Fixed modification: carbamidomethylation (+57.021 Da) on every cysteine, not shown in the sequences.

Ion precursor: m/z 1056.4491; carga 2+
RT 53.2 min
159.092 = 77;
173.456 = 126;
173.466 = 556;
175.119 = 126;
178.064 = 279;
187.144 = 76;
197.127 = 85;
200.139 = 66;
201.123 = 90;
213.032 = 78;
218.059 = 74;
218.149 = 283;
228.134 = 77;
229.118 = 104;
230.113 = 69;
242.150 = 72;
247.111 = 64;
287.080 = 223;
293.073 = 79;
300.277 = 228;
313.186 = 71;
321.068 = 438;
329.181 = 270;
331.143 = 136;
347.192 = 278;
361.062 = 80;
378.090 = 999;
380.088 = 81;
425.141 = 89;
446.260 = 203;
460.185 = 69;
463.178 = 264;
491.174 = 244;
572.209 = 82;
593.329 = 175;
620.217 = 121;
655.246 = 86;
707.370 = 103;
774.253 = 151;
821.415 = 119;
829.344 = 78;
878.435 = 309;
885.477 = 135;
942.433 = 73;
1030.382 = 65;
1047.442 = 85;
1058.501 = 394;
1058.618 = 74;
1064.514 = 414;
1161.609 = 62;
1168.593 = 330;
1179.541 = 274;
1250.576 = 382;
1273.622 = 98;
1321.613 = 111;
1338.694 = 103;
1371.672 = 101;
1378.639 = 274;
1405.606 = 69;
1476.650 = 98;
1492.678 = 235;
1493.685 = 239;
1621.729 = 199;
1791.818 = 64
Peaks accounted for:
ion	m/z
imm W	159.092
y2-18	200.139
y2-17	201.123
int CG	218.059
y2	218.149
int VE	229.118
a2	293.073
b2	321.068
y3-18	329.181
int CGL	331.143
y3	347.192
b3	378.090
y4	446.260
int CGLE	460.185
a4	463.178
b4	491.174
y5	593.329
b5	620.217
y6	707.370
b7-17	774.253
y7	821.415
y8	878.435
p-18^2+	1047.442
y9	1064.514
y10	1179.541
y11	1250.576
y12	1321.613
y13	1378.639
y14	1492.678
y14 M+1	1493.685
y15	1621.729
y17	1791.818
Top hit: CCGLENGAADWGNNFVEAK [0.99]
Calculated mass: 2110.8837 Da
Mass error: -0.0 ppm
Explained intensity: 62%
Backbone bonds with an ion: 16 of 18
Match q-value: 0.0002
Order taken from the database: A18-K19

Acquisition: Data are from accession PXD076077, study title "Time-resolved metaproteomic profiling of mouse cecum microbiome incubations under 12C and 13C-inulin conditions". Enzyme: trypsin. Instrument used: Orbitrap Fusion. Fragmentation used: HCD.